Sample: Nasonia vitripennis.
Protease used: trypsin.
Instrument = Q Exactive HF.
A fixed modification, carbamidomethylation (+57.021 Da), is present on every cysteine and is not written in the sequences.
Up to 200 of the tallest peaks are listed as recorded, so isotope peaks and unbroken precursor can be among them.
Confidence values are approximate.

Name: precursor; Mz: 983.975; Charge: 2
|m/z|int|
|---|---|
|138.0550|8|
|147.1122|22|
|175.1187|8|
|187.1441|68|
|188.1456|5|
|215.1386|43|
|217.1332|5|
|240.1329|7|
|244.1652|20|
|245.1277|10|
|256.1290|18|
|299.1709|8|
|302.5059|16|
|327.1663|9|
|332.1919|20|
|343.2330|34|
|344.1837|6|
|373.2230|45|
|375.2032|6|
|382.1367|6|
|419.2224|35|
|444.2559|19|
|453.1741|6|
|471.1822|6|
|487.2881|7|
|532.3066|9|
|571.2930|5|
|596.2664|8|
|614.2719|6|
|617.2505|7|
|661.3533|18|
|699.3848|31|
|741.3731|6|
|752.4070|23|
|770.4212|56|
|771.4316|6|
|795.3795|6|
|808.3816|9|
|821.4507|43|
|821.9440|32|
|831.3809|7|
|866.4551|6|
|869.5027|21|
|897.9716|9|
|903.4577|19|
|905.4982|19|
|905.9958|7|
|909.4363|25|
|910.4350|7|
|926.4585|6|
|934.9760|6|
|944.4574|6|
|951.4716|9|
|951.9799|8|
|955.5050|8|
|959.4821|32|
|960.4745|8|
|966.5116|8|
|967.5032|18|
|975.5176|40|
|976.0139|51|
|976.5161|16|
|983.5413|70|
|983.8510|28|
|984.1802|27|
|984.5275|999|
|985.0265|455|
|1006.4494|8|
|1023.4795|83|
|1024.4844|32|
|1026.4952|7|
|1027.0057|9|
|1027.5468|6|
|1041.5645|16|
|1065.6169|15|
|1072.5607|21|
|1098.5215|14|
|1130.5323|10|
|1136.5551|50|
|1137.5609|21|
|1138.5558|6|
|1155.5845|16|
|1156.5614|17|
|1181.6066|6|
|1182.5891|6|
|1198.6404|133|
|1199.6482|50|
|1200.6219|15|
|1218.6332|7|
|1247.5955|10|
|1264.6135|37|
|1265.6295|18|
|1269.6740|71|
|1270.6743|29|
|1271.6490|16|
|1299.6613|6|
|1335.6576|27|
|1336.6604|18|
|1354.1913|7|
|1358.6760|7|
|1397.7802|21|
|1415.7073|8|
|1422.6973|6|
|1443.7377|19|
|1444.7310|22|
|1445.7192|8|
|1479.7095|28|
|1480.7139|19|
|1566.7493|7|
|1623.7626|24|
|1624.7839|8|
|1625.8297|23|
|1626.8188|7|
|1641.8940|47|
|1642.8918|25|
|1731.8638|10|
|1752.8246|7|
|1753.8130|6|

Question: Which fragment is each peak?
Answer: y1 +K = 147.1122, y4 +GGA = 332.1919, y5 +S = 419.2224, y6 +L = 532.3066, y7 +E = 661.3533, y8 +M(+15.99) = 808.3816, y9 +T = 909.4363, y10 +N = 1023.4795, y11 +I = 1136.5551, y12 +Q = 1264.6135, y13 +A = 1335.6576, y14 +S = 1422.6973, y15 +G = 1479.7095, y16 +S = 1566.7493, y17 +G = 1623.7626, y18 +E = 1752.8246, b2 +TI = 215.1386, b3 +E = 344.1837, b9 = 831.3809, b10 +I = 944.4574, y10-64 = 959.4821, y10-17 = 1006.4494, y11-64 = 1072.5607, y12-64 = 1200.6219, y12-17 = 1247.5955, y13-64 = 1271.6490, y15-64 = 1415.7073, b7-18 = 614.2719, b10-18 = 926.4585, a2 = 187.1441, a2 M+1 = 188.1456, y9 M+1 = 910.4350, y10 M+1 = 1024.4844, y11 M+1 = 1137.5609, y11 M+2 = 1138.5558, y13 M+1 = 1336.6604, y15 M+1 = 1480.7139, y18 M+1 = 1753.8130

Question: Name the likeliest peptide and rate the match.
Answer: TIEGSGSAQINTM(+15.99)ELSGGAK - secure, 99%
Probably mixed in: TGPAPFKAPVVSNNTGSPVK, charge 2, m/z 984.53; its peaks: b3 = 256.1290, b4 = 327.1663, y3 = 343.2330, y5 = 487.2881, b7 = 699.3848, b8 = 770.4212, y9 = 903.4577, y12 = 1198.6404, y13 = 1269.6740, y14 = 1397.7802, b17 = 1625.8297, y16 = 1641.8940